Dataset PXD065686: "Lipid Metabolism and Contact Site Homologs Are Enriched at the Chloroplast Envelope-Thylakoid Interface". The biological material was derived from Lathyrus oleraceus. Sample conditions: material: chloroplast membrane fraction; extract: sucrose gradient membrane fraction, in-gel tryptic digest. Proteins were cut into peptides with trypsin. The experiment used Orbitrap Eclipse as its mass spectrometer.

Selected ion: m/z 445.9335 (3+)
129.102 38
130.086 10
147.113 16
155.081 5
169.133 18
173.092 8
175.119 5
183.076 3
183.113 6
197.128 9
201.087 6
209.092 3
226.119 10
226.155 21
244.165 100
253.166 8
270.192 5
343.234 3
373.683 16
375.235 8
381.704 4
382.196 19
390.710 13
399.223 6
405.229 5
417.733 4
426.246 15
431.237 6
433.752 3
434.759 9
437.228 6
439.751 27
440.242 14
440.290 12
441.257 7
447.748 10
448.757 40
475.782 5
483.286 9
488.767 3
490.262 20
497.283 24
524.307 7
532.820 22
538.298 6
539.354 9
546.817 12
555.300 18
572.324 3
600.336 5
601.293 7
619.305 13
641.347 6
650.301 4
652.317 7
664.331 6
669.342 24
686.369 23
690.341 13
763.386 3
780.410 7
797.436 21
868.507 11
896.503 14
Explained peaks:
244.165  y2+
448.757  b8++
129.102  y1-H2O+
439.751  b8-H2O++
669.342  b6+
497.283  b9++
226.155  y2-H2O+
797.436  b7+
555.300  b5+
169.133  internal VP-CO
147.113  y1+
896.503  b8+
440.242  b8-NH3++
390.710  b7-NH3++
440.290  y4+
546.817  b10++
868.507  a8+
130.086  y1-NH3+
539.354  y5+
197.128  internal VP
253.166  b2-NH3+
652.317  b6-NH3+
780.410  b7-NH3+
441.257  b4+
538.298  b10-NH3++
641.347  a6+
399.223  b7++
270.192  b2+
488.767  b9-NH3++
343.234  y3+
Ranking:
1) LRGNNNKVPVPK [99%]
Chemical formula: C58H102N20O16; Theoretical neutral mass: 1334.7783 Da; Source protein: Uncharacterized protein (KIW84_024496, A0A9D5B7S8); Residues: 152-163; Order not fixed by the main ion series: L1-R2, G3-N4